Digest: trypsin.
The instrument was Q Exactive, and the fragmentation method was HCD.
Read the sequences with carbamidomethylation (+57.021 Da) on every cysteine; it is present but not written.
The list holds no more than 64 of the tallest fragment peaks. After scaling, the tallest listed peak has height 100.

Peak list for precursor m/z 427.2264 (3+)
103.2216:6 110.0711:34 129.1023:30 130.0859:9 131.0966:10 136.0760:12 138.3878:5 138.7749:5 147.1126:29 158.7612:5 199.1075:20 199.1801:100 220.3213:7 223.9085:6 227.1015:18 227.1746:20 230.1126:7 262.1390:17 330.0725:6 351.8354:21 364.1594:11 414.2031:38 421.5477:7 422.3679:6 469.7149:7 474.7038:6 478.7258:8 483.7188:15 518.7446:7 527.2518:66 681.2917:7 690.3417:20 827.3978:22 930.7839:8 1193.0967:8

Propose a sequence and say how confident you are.
LLPEHGNEKDK 99%

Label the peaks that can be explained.
110.0711 (imm. H) | 129.1023 (y1-H2O) | 130.0859 (y1-NH3) | 147.1126 (y1) | 199.1075 (internal PE-CO) | 199.1801 (a2) | 227.1015 (internal PE) | 227.1746 (b2) | 262.1390 (y2) | 351.8354 (y9+++) | 364.1594 (internal PEH) | 414.2031 (y7++) | 421.5477 (precursor-NH3+++) | 469.7149 (y8-H2O++) | 478.7258 (y8++) | 527.2518 (y9++) | 690.3417 (y6) | 827.3978 (y7)